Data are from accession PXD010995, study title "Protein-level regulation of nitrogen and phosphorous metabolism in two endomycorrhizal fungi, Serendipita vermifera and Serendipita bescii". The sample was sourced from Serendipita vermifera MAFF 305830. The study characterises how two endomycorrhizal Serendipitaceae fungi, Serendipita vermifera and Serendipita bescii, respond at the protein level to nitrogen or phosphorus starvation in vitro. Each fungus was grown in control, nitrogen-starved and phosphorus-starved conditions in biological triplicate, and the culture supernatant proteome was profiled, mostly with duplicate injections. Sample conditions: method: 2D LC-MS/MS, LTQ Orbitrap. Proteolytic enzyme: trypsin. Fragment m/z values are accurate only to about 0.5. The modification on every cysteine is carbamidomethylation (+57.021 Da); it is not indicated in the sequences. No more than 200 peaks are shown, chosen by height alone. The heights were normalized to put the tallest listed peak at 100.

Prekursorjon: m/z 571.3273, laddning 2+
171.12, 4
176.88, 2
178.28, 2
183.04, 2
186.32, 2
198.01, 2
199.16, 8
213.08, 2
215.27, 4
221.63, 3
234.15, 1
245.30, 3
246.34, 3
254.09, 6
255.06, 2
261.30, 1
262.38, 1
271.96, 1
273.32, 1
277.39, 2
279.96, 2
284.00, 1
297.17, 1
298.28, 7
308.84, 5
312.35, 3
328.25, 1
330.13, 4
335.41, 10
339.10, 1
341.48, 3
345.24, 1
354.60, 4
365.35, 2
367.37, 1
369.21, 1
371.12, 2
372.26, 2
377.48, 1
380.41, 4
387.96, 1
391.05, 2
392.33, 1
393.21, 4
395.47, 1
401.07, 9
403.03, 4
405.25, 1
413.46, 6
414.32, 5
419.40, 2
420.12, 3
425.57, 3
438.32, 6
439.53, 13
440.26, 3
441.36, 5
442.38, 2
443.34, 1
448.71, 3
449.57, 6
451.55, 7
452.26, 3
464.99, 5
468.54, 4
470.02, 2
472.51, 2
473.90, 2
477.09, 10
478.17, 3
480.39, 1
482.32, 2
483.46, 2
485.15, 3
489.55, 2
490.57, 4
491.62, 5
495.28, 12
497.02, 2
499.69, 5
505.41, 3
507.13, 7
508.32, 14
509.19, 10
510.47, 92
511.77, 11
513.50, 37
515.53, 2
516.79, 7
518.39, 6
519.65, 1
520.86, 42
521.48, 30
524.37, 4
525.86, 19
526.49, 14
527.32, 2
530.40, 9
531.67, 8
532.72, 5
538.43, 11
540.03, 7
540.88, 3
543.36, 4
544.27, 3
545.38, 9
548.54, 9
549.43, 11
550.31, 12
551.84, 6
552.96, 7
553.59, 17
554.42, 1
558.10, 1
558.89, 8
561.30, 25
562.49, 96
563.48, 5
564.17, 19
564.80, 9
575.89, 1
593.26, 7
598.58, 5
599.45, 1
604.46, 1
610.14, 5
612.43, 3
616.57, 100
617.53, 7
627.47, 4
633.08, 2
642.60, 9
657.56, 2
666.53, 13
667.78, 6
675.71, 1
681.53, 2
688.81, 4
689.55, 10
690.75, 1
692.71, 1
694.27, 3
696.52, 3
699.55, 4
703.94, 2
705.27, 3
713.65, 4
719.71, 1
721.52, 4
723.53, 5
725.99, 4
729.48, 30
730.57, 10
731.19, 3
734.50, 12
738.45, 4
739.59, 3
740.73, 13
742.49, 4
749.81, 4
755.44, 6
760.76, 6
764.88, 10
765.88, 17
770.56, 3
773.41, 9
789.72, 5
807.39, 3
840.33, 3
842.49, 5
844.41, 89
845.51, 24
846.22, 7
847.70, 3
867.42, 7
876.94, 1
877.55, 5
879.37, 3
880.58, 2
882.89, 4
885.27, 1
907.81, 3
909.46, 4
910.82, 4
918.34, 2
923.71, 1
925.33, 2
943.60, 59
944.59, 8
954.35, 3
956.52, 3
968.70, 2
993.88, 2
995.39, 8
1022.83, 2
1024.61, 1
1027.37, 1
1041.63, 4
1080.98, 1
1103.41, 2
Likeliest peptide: TPVDLPALSTK - secure
Formula: C51H88N12O17
Calculated mass: 1140.6390 Da
Error: +0.9 ppm
Matched intensity: 36%
Backbone bonds with an ion: 7 of 10
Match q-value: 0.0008
Precursor neutral mass: 1140.640 Da
Order not fixed by the main ion series: P6-L8, S9-T10
Labelled peaks: a(2) at 171.12, b(2) at 199.16, b(3) at 298.28, y(3) at 335.41, b(5)-18 at 508.32, y(10)^2+ at 520.86, b(5) at 526.49, b(5) iso1 at 527.32, prec-18^2+ at 562.49, y(6) at 616.57, y(6) iso1 at 617.53, y(7) at 729.48, y(7) iso1 at 730.57, y(8) at 844.41, y(8) iso1 at 845.51, y(9) at 943.60, y(9) iso1 at 944.59, b(10) at 995.39